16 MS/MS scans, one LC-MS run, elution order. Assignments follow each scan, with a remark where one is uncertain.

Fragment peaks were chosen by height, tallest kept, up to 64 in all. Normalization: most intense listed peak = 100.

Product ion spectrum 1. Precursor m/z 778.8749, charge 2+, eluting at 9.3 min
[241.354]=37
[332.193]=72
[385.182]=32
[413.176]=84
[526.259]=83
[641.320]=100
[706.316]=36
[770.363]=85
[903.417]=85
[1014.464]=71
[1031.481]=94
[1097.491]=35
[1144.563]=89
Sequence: SSTHLQNSNQQGQK
Estimated confidence: good
Precursor mass error: +0.9 ppm
Share of listed intensity explained: 84%
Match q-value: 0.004
Organism: Ramazzottius varieornatus
Specificity: one end was not made by the enzyme
Annotation: [(332.193, "y3"), (903.417, "y8"), (1031.481, "y9"), (1144.563, "y10"), (641.320, "y11(2+)"), (413.176, "b4"), (526.259, "b5"), (1097.491, "b10"), (385.182, "a4"), (770.363, "parent-NH3(2+)")]

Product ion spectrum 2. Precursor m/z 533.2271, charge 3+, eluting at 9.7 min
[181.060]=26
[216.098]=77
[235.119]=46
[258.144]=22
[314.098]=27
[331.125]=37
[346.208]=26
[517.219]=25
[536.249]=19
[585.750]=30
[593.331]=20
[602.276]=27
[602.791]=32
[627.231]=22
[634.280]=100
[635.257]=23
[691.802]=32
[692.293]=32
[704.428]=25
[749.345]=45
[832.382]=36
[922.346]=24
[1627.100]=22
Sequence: SQDPHHM[+15.9949]GSSGDAQK
Estimated confidence: good
Precursor mass error: +0.5 ppm
Share of listed intensity explained: 68%
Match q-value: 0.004
Organism: Ramazzottius varieornatus
Specificity: one end was not made by the enzyme
Annotation: [(346.208, "y3"), (749.345, "y8"), (517.219, "y10(2+)"), (585.750, "y11(2+)"), (634.280, "y12(2+)"), (691.802, "y13(2+)"), (216.098, "b2"), (331.125, "b3"), (258.144, "y2-NH3"), (832.382, "y9-CH4SO"), (602.276, "y12-CH4SO(2+)"), (314.098, "b3-NH3"), (235.119, "internal-PH")]

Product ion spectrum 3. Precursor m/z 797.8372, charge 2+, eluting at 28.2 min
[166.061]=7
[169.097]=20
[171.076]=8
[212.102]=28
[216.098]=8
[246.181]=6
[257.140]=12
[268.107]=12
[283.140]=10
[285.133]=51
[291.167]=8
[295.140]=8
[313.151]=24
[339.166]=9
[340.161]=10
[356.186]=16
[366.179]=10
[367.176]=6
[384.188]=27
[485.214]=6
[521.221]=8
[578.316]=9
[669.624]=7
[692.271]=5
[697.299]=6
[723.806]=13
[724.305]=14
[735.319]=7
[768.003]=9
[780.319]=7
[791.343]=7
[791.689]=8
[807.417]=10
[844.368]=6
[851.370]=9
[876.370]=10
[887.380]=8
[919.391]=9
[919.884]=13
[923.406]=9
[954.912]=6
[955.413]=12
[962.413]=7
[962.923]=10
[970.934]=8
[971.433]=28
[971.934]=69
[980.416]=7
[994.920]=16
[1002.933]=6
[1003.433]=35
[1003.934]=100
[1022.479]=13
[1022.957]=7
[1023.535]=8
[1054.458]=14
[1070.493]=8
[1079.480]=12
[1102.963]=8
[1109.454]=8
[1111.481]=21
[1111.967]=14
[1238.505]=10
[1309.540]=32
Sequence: FHAEEEGSSVDDSGK isolated at M+1
Estimated confidence: firm
Share of listed intensity explained: 20%
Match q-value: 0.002
Organism: Ramazzottius varieornatus
Annotation: [(291.167, "y3"), (521.221, "y5"), (851.370, "y9"), (980.416, "y10"), (1109.454, "y11"), (1238.505, "y12"), (1309.540, "y13"), (723.806, "y14(2+)"), (285.133, "b2"), (485.214, "b4"), (962.413, "y10-H2O"), (257.140, "a2"), (724.305, "y14(2+) isotope")]

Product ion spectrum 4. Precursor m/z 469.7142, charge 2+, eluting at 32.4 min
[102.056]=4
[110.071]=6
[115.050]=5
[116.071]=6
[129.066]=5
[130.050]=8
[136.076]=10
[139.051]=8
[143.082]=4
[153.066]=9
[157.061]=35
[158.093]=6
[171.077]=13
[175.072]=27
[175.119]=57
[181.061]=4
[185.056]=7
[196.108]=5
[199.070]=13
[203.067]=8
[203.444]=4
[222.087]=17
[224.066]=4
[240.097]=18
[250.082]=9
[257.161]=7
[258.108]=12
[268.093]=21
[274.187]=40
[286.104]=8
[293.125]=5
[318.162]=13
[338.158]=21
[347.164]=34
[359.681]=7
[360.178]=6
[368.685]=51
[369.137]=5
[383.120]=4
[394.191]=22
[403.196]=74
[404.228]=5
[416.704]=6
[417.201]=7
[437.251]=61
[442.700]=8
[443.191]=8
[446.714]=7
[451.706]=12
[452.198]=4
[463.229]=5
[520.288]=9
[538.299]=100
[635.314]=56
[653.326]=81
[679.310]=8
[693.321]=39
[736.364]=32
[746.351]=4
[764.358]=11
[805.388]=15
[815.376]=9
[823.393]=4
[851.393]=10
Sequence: DST[-18.0106]DTYVR
Estimated confidence: good
Precursor mass error: -0.3 ppm
Share of listed intensity explained: 67%
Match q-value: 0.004
Annotation: [(175.119, "y1"), (274.187, "y2"), (437.251, "y3"), (538.299, "y4"), (653.326, "y5"), (736.364, "y6"), (368.685, "y6(2+)"), (823.393, "y7"), (203.067, "b2"), (286.104, "b3"), (158.093, "y1-NH3"), (257.161, "y2-NH3"), (520.288, "y4-H2O"), (635.314, "y5-H2O"), (318.162, "y5-H2O(2+)"), (359.681, "y6-H2O(2+)"), (805.388, "y7-H2O"), (403.196, "y7-H2O(2+)"), (185.056, "b2-H2O"), (268.093, "b3-H2O"), (383.120, "b4-H2O"), (175.072, "a2"), (258.108, "a3"), (143.082, "internal-ST[-18.0106]-CO"), (153.066, "internal-ST[-18.0106]-H2O"), (171.077, "internal-ST[-18.0106]"), (181.061, "internal-T[-18.0106]D-H2O"), (199.070, "internal-T[-18.0106]D"), (136.076, "imm(Y)")]

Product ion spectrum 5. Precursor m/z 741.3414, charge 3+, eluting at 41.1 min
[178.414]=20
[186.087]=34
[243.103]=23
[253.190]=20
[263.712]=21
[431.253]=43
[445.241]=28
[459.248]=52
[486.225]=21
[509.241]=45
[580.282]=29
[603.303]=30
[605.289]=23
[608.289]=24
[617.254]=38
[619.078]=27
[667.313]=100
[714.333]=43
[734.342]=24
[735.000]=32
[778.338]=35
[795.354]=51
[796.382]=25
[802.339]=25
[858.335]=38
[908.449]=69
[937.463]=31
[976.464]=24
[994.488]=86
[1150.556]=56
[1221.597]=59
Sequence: GTEGSNAGGAAQAGGQLQSASQM[+15.9949]K
Estimated confidence: good
Precursor mass error: -0.3 ppm
Share of listed intensity explained: 44%
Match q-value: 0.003
Organism: Ramazzottius varieornatus
Specificity: one end was not made by the enzyme
Annotation: [(509.241, "y4"), (580.282, "y5"), (667.313, "y6"), (908.449, "y8"), (1150.556, "y11"), (1221.597, "y12"), (617.254, "b7"), (802.339, "b10"), (445.241, "y4-CH4SO"), (778.338, "y7-NH3"), (186.087, "internal-NA")]

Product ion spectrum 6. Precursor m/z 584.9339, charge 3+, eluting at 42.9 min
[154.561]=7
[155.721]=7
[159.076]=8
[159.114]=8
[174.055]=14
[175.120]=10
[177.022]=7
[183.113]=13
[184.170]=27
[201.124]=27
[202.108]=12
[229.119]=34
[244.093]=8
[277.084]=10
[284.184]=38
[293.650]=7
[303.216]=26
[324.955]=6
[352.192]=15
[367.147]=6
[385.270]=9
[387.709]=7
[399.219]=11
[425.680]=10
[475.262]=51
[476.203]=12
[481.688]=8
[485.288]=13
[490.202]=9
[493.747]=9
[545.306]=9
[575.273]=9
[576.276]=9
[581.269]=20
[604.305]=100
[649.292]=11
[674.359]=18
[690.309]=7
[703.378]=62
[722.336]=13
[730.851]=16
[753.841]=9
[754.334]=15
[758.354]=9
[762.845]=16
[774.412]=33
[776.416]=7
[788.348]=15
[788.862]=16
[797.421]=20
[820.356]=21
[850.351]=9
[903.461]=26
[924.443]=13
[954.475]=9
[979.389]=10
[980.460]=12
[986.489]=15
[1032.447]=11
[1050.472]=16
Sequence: LDQW[+31.9898]QM[+15.9949]EAVEGDRK
Estimated confidence: good
Precursor mass error: +0.8 ppm
Share of listed intensity explained: 53%
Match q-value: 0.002
Organism: Ramazzottius varieornatus
Annotation: [(303.216, "y2"), (475.262, "y4"), (604.305, "y5"), (703.378, "y6"), (352.192, "y6(2+)"), (774.412, "y7"), (387.709, "y7(2+)"), (903.461, "y8"), (762.845, "y12(2+)"), (820.356, "y13(2+)"), (229.119, "b2"), (850.351, "b6"), (979.389, "b7"), (293.650, "y5-H2O(2+)"), (986.489, "y9-CH4SO"), (581.269, "y10-NH3(2+)"), (690.309, "y11-NH3(2+)"), (753.841, "y12-H2O(2+)"), (754.334, "y12-NH3(2+)"), (201.124, "a2"), (244.093, "internal-DQ"), (277.084, "internal-M[+15.9949]E")]

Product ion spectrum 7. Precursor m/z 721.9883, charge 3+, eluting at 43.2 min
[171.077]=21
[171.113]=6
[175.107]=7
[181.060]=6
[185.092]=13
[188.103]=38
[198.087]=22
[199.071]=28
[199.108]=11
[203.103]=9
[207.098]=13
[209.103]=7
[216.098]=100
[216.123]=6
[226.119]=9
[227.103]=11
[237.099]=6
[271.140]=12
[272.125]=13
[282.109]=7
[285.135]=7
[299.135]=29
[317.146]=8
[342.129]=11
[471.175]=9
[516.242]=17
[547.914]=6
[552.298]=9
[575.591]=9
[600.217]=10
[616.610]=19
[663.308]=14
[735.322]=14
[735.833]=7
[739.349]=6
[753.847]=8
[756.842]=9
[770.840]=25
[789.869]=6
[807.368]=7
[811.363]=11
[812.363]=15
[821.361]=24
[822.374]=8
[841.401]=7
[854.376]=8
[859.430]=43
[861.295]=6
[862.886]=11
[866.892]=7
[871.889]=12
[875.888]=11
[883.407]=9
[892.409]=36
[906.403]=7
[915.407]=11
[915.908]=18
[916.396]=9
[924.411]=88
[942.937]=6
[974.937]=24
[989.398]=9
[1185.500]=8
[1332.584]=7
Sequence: NTTPEDEEM[+15.9949]NKPVFHATTS
Estimated confidence: firm
Precursor mass error: +0.2 ppm
Share of listed intensity explained: 67%
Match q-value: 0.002
Organism: Ramazzottius varieornatus
Specificity: one end was not made by the enzyme
Annotation: [(207.098, "y2"), (516.242, "y5"), (663.308, "y6"), (859.430, "y8"), (753.847, "y13(2+)"), (811.363, "y14(2+)"), (875.888, "y15(2+)"), (924.411, "y16(2+)"), (616.610, "y16(3+)"), (974.937, "y17(2+)"), (216.098, "b2"), (317.146, "b3"), (892.409, "y16-CH4SO(2+)"), (915.407, "y16-H2O(2+)"), (942.937, "y17-CH4SO(2+)"), (198.087, "b2-H2O"), (199.071, "b2-NH3"), (299.135, "b3-H2O"), (188.103, "a2"), (171.113, "internal-TP-CO"), (175.107, "internal-TT-CO"), (185.092, "internal-TT-H2O"), (199.108, "internal-TP"), (203.103, "internal-TT"), (209.103, "internal-HA"), (227.103, "internal-PE"), (285.135, "internal-FH"), (342.129, "internal-PED"), (471.175, "internal-PEDE"), (552.298, "internal-PVFHA"), (600.217, "internal-PEDEE"), (915.908, "y16-H2O(2+) isotope")]

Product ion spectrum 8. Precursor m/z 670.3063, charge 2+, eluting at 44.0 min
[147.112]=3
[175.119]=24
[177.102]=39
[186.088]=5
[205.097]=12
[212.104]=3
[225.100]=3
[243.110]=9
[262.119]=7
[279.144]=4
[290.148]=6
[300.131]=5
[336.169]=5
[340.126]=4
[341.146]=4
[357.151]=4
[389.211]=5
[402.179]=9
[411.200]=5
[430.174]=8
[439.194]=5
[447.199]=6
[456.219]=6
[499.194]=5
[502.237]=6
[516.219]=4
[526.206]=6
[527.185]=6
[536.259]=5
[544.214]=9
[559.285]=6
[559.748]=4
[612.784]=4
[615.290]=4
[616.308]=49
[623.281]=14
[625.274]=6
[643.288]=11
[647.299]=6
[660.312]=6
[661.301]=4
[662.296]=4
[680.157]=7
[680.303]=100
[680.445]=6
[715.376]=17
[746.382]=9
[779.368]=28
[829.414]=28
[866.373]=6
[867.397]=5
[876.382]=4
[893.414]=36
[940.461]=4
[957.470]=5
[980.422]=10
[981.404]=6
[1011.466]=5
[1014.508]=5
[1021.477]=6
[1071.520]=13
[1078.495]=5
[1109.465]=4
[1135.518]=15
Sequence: GFGGQNVGSM[+15.9949]VDR
Estimated confidence: firm
Precursor mass error: -0.4 ppm
Share of listed intensity explained: 75%
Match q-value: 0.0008
Organism: Ramazzottius varieornatus
Specificity: one end was not made by the enzyme
Annotation: [(175.119, "y1"), (290.148, "y2"), (389.211, "y3"), (623.281, "y5"), (680.303, "y6"), (779.368, "y7"), (893.414, "y8"), (1021.477, "y9"), (1078.495, "y10"), (1135.518, "y11"), (205.097, "b2"), (262.119, "b3"), (447.199, "b5"), (660.312, "b7"), (559.285, "y5-CH4SO"), (616.308, "y6-CH4SO"), (662.296, "y6-H2O"), (715.376, "y7-CH4SO"), (829.414, "y8-CH4SO"), (876.382, "y8-NH3"), (957.470, "y9-CH4SO"), (502.237, "y9-H2O(2+)"), (1071.520, "y11-CH4SO"), (559.748, "y11-NH3(2+)"), (430.174, "b5-NH3"), (544.214, "b6-NH3"), (643.288, "b7-NH3"), (177.102, "a2"), (661.301, "parent-H2O(2+)"), (186.088, "internal-GQ"), (243.110, "internal-QN"), (300.131, "internal-GQN"), (357.151, "internal-GGQN")]

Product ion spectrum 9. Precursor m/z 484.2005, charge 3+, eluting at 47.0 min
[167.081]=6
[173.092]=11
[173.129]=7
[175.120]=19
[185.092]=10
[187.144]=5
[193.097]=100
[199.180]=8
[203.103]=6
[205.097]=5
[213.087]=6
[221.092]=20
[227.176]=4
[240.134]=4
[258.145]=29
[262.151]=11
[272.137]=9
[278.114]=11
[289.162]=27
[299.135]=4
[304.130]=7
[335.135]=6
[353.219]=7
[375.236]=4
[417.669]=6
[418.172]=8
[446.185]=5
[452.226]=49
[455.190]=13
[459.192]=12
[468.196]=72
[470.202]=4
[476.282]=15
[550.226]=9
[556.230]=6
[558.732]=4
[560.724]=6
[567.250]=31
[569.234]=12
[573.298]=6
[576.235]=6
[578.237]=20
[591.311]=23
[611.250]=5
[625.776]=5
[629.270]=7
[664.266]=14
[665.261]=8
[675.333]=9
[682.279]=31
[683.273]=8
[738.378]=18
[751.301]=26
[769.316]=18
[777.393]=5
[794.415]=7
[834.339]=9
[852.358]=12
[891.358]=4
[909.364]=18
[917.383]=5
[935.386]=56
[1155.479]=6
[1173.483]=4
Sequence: GGYGYTT[-18.0106]SDDYNR
Estimated confidence: tentative
Also possible: GGYGYTTS[-18.0106]DDYNR (speculative); GGYGYTTSD[-18.0106]DYNR (speculative)
Organism: Ramazzottius varieornatus
Annotation (first sequence): [(175.120, "y1"), (289.162, "y2"), (452.226, "y3"), (567.250, "y4"), (852.358, "y7"), (558.732, "y9(2+)"), (1173.483, "y10"), (446.185, "y11(3+)"), (278.114, "b3"), (335.135, "b4"), (682.279, "b7"), (769.316, "b8"), (272.137, "y2-NH3"), (550.226, "y4-NH3"), (665.261, "y5-NH3"), (834.339, "y7-H2O"), (417.669, "y7-H2O(2+)"), (418.172, "y7-NH3(2+)"), (935.386, "y8-H2O"), (468.196, "y8-H2O(2+)"), (1155.479, "y10-H2O"), (578.237, "y10-H2O(2+)"), (664.266, "b7-H2O"), (751.301, "b8-H2O"), (167.081, "internal-TT[-18.0106]-H2O"), (185.092, "internal-TT[-18.0106]"), (193.097, "internal-GY-CO"), (221.092, "internal-GY")]

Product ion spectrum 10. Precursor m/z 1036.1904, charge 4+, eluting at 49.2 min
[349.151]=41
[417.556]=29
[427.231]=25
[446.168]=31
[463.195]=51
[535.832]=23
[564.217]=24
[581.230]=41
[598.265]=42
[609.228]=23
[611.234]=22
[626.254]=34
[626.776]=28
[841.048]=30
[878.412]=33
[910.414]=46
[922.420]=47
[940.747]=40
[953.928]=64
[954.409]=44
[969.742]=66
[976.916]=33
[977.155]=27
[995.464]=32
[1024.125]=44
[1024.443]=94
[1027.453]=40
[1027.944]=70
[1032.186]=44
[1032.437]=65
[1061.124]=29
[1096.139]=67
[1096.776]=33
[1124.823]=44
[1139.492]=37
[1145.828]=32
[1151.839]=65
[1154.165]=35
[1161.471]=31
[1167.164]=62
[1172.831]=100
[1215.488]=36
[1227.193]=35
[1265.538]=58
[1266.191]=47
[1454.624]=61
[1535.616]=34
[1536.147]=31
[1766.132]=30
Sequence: YGQNYGSSSQYSGQDNQSHFSPQRGEPQGQGM[+15.9949]YGQDR
Estimated confidence: speculative
Also possible: YGQNYGSSSQYSGQDNQSHFSPQRGEP[+15.9949]QGQGMYGQDR (speculative)
Annotation (first sequence): [(626.776, "y11(2+)"), (910.414, "y16(2+)"), (953.928, "y17(2+)"), (1027.453, "y18(2+)"), (1139.492, "y20(2+)"), (940.747, "y25(3+)"), (969.742, "y26(3+)"), (1024.125, "y27(3+)"), (1124.823, "y30(3+)"), (1172.831, "y32(3+)"), (1227.193, "y33(3+)"), (349.151, "b3"), (463.195, "b4"), (626.254, "b5"), (878.412, "y16-CH4SO(2+)"), (995.464, "y18-CH4SO(2+)"), (446.168, "b4-NH3"), (609.228, "b5-NH3"), (1265.538, "b23-H2O(2+)"), (598.265, "a5")]

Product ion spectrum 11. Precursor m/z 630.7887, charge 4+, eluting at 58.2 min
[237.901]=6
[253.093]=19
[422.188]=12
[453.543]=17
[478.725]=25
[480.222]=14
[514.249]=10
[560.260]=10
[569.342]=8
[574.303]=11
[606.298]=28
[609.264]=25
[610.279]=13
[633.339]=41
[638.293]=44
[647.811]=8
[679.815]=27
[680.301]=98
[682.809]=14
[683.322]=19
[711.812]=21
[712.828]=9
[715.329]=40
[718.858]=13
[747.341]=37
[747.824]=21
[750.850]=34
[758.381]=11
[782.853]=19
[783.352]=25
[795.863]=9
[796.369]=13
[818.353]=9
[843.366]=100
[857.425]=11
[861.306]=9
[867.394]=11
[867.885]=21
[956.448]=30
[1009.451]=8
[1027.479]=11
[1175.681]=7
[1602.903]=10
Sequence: DHNLEAYLAAMGVDM[+31.9898]SHPNM[+15.9949]KK
Estimated confidence: fair
Also possible: DHNLEAYLAAM[+31.9898]GVDMSHPNM[+15.9949]KK (speculative)
Organism: Ramazzottius varieornatus
Annotation (first sequence): [(633.339, "y5"), (857.425, "y7"), (711.812, "y12(2+)"), (747.341, "y13(2+)"), (782.853, "y14(2+)"), (253.093, "b2"), (480.222, "b4"), (609.264, "b5"), (680.301, "b6"), (843.366, "b7"), (422.188, "b7(2+)"), (956.448, "b8"), (478.725, "b8(2+)"), (1027.479, "b9"), (514.249, "b9(2+)"), (750.850, "b14(2+)"), (569.342, "y5-CH4SO"), (679.815, "y12-CH4SO(2+)"), (715.329, "y13-CH4SO(2+)"), (783.352, "y14(2+) isotope")]

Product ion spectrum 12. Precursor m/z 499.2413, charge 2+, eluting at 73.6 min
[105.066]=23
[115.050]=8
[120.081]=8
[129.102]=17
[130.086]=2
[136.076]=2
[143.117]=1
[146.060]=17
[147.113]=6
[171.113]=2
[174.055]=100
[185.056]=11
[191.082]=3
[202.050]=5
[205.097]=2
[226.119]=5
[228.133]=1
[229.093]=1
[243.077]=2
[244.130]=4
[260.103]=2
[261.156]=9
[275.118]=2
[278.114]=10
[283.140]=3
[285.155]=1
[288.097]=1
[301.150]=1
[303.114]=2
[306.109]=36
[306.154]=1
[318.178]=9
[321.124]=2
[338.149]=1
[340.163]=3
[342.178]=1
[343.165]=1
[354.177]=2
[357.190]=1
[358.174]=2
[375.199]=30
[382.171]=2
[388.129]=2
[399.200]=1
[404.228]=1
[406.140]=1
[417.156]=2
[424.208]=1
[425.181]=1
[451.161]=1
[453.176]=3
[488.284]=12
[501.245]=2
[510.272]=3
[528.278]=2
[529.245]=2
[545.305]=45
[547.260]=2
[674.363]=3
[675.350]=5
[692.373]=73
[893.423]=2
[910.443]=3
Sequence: SW[+31.9898]FGLGGNK
Estimated confidence: good
Precursor mass error: +1.6 ppm
Share of listed intensity explained: 59%
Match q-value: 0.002
Organism: Ramazzottius varieornatus
Annotation: [(147.113, "y1"), (261.156, "y2"), (318.178, "y3"), (375.199, "y4"), (488.284, "y5"), (545.305, "y6"), (692.373, "y7"), (910.443, "y8"), (306.109, "b2"), (453.176, "b3"), (129.102, "y1-H2O"), (130.086, "y1-NH3"), (244.130, "y2-NH3"), (301.150, "y3-NH3"), (357.190, "y4-H2O"), (358.174, "y4-NH3"), (528.278, "y6-NH3"), (675.350, "y7-NH3"), (893.423, "y8-NH3"), (288.097, "b2-H2O"), (278.114, "a2"), (425.181, "a3"), (115.050, "internal-GG"), (143.117, "internal-GL-CO"), (171.113, "internal-GL"), (205.097, "internal-FG"), (228.133, "internal-GLG"), (229.093, "internal-GGN"), (285.155, "internal-GLGG"), (342.178, "internal-LGGN"), (120.081, "imm(F)")]

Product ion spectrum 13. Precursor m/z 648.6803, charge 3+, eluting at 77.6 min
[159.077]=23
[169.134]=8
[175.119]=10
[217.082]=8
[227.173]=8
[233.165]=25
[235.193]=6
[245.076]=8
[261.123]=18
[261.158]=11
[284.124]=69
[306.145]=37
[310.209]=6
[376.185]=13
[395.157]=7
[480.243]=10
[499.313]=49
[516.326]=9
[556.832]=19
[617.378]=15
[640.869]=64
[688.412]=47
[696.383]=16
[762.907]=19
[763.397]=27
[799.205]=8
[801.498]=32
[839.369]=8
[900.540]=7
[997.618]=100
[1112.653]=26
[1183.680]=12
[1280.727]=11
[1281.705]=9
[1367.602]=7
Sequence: SAFLDEPADPVIATVNKR isolated at M+1
Estimated confidence: firm
Share of listed intensity explained: 83%
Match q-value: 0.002
Organism: Ramazzottius varieornatus
Annotation: [(175.119, "y1"), (516.326, "y4"), (617.378, "y5"), (688.412, "y6"), (801.498, "y7"), (997.618, "y9"), (499.313, "y9(2+)"), (1112.653, "y10"), (556.832, "y10(2+)"), (1183.680, "y11"), (1280.727, "y12"), (640.869, "y12(2+)"), (762.907, "y14(2+)"), (159.077, "b2"), (306.145, "b3"), (696.383, "y13-H2O(2+)"), (217.082, "internal-DE-CO"), (233.165, "internal-FL-CO"), (245.076, "internal-DE"), (261.158, "internal-FL"), (284.124, "internal-PAD"), (376.185, "internal-FLD")]

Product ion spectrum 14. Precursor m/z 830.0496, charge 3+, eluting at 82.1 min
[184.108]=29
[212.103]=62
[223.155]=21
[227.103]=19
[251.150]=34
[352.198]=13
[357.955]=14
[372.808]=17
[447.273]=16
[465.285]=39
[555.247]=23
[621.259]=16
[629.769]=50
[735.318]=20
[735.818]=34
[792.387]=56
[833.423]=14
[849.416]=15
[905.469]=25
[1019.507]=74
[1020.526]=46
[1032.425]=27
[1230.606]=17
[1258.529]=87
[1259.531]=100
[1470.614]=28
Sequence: HITLPDDINPNPENCDTSYTTK
Estimated confidence: good
Precursor mass error: +1.8 ppm
Share of listed intensity explained: 83%
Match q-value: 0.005
Organism: Ramazzottius varieornatus
Annotation: [(1032.425, "y9"), (1258.529, "y11"), (629.769, "y11(2+)"), (735.318, "y13(2+)"), (251.150, "b2"), (352.198, "b3"), (465.285, "b4"), (792.387, "b7"), (905.469, "b8"), (1019.507, "b9"), (1230.606, "b11"), (621.259, "y11-NH3(2+)"), (447.273, "b4-H2O"), (223.155, "a2"), (184.108, "internal-NP-CO"), (212.103, "internal-NP"), (227.103, "internal-PE"), (735.818, "y13(2+) isotope"), (1259.531, "y11 isotope")]

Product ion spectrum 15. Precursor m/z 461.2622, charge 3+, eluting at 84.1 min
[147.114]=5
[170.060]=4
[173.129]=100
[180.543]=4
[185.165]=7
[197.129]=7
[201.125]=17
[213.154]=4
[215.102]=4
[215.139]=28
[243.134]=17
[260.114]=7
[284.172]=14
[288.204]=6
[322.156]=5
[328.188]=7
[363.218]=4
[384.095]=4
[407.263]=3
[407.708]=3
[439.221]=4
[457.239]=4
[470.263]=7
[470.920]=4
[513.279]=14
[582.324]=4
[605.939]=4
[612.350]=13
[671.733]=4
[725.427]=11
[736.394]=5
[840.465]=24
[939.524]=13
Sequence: SIELVDLVTQHK
Estimated confidence: firm
Precursor mass error: +2.5 ppm
Share of listed intensity explained: 78%
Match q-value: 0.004
Organism: Ramazzottius varieornatus
Specificity: one end was not made by the enzyme
Annotation: [(147.114, "y1"), (284.172, "y2"), (513.279, "y4"), (612.350, "y5"), (725.427, "y6"), (363.218, "y6(2+)"), (840.465, "y7"), (939.524, "y8"), (470.263, "y8(2+)"), (201.125, "b2"), (582.324, "y10-H2O(2+)"), (173.129, "a2"), (215.102, "internal-VD"), (215.139, "internal-IE-CO"), (243.134, "internal-IE"), (328.188, "internal-LVD")]

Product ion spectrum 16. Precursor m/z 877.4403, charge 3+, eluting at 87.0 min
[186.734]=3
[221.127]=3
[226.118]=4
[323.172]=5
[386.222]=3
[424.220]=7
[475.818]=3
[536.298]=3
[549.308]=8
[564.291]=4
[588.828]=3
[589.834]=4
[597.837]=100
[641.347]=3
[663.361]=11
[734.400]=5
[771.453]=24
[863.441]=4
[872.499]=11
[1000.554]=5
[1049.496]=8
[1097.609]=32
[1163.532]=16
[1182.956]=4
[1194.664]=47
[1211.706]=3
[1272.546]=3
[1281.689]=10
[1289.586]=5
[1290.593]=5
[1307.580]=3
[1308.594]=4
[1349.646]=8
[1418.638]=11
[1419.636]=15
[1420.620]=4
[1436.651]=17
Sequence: VQQAHVAEADNWSPPQTPALW[+15.9949]IR
Estimated confidence: fair
Also possible: VQQAHVAEADNWSPPQTP[+15.9949]ALWIR (speculative)
Annotation (first sequence): [(771.453, "y6"), (386.222, "y6(2+)"), (872.499, "y7"), (1000.554, "y8"), (1097.609, "y9"), (549.308, "y9(2+)"), (1194.664, "y10"), (597.837, "y10(2+)"), (1281.689, "y11"), (641.347, "y11(2+)"), (564.291, "b5"), (663.361, "b6"), (734.400, "b7"), (863.441, "b8"), (1049.496, "b10"), (1163.532, "b11"), (1349.646, "b12"), (1436.651, "b13"), (588.828, "y10-H2O(2+)"), (323.172, "b6-H2O(2+)"), (1418.638, "b13-H2O"), (1419.636, "b13-NH3"), (226.118, "internal-PQ"), (424.220, "internal-PPQT")]

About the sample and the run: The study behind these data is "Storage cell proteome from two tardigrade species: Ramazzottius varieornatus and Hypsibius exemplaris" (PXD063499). The study covers Ramazzottius varieornatus and Hypsibius exemplaris. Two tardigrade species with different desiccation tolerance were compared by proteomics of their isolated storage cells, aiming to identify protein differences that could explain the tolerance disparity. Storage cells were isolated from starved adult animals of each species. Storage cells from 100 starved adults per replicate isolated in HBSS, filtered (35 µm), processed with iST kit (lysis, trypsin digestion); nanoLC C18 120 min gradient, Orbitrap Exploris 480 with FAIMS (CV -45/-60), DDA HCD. The sample: material: storage cells; treatment: starved 48 h. The digesting enzyme was trypsin. Which instrument and fragmentation? Orbitrap Exploris 480 and HCD.